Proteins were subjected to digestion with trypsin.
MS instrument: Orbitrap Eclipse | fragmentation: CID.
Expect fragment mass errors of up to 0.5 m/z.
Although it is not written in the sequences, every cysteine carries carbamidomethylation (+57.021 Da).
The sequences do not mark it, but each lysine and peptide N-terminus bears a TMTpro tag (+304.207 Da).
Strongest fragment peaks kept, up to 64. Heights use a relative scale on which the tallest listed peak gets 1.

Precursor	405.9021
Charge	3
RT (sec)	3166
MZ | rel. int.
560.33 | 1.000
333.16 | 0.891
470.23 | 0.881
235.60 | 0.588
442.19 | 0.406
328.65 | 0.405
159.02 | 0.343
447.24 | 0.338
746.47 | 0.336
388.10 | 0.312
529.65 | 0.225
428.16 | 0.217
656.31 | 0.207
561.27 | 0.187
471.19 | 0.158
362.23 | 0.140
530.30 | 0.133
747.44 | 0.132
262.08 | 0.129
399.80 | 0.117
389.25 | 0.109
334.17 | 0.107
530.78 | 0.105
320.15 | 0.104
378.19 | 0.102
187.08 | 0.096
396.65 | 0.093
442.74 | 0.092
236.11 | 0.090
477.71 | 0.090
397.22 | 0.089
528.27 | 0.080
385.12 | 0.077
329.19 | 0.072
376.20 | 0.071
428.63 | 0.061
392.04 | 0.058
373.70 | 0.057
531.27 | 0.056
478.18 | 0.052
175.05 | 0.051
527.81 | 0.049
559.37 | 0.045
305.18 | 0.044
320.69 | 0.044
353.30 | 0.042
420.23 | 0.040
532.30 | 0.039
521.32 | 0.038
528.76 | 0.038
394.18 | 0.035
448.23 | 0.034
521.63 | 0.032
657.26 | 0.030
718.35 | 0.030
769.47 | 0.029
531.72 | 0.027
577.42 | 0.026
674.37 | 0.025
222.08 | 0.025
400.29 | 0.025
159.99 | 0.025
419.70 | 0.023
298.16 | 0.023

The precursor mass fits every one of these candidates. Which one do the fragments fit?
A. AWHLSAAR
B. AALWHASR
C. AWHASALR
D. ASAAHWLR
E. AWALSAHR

B; AALWHASR.

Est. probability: 99%
Peak assignments:
175.05 → y1 +R
262.08 → y2 +S
333.16 → y3 +A
470.23 → y4 +H
235.60 → y4^2
656.31 → y5 +W
328.65 → y5^2
769.47 → y6 +L
376.20 → b1 +A
447.24 → b2 +A
560.33 → b3 +L
746.47 → b4 +W
373.70 → b4^2
442.19 → b5^2 +H
477.71 → b6^2 +A
521.32 → b7^2 +S
159.02 → W immonium
448.23 → b2 13C
471.19 → y4 13C
561.27 → b3 13C
657.26 → y5 13C
747.44 → b4 13C